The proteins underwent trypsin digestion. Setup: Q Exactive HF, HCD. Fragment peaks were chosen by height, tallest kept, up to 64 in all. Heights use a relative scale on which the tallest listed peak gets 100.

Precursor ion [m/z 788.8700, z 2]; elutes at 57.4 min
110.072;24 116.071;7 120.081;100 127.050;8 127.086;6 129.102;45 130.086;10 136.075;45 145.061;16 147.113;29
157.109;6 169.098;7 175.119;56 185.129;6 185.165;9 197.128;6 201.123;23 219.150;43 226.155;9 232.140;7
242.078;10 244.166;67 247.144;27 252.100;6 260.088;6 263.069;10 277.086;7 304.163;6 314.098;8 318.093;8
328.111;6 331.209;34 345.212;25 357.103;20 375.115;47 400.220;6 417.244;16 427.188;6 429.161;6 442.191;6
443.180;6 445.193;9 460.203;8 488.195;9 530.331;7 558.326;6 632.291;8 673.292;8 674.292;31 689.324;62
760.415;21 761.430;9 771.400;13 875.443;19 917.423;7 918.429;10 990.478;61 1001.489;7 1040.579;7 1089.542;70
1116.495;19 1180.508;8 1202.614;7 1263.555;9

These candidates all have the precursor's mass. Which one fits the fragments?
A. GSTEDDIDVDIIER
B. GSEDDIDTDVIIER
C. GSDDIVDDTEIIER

Choice C (GSDDIVDDTEIIER). In terms of matched b and y ions, the counts are 6 for A, 5 for B and 13 for C.

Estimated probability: 0.99
Marked peaks:
175.119  y1
304.163  y2
417.244  y3
530.331  y4
760.415  y6
875.443  y7
990.478  y8
1089.542  y9
1202.614  y10
145.061  b2
260.088  b3
375.115  b4
488.195  b5
157.109  y1-H2O
400.220  y3-NH3
127.050  b2-H2O
242.078  b3-H2O
357.103  b4-H2O
460.203  a5
318.093  internal SDD